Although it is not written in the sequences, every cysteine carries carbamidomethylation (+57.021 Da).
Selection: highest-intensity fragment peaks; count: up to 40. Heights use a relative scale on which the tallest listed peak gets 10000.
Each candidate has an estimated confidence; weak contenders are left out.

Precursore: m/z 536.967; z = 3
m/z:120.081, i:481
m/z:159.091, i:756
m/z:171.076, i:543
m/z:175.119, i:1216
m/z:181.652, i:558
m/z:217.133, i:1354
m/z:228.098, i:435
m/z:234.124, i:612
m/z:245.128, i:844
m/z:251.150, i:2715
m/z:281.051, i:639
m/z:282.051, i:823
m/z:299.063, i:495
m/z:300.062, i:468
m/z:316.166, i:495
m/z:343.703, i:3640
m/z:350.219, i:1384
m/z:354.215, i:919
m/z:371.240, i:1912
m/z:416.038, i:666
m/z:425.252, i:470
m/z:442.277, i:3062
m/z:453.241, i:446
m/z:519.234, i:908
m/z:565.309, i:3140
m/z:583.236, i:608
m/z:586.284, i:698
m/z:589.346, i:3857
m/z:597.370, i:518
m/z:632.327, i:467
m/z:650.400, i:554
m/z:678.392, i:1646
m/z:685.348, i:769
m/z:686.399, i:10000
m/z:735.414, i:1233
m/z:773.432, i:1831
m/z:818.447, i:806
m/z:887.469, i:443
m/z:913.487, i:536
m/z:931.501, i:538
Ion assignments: 175.12 = y1; 371.24 = y3; 442.28 = y4; 589.35 = y5; 686.40 = y6; 343.70 = y6++; 773.43 = y7; 931.50 = y9; 251.15 = b2; 350.22 = b3; 565.31 = b6; 678.39 = b7; 735.41 = b8; 354.22 = y3-NH3; 425.25 = y4-NH3; 913.49 = y9-H2O; 818.45 = b9-H2O; 453.24 = b10-H2O++; 650.40 = a7; 217.13 = internal-PF-CO; 245.13 = internal-PF; 316.17 = internal-PFA; 120.08 = immonium F
Matches:
  LHVSAGIGTSPFAPVR (confidence 99%)
Mods: none | Formula: C73H117N21O20 | Backbone bonds with an ion: 11 of 15 | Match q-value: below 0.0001 | Protein: Conserved protein (Rv3683, I6X827) | Taxon: Mycobacterium tuberculosis | Precursor neutral mass: 1607.879 Da

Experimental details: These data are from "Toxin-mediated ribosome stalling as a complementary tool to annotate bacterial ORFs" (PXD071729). The origin of the sample is Mycobacterium tuberculosis H37Rv. Peptides were generated by digestion with trypsin. Spectra from Orbitrap Eclipse.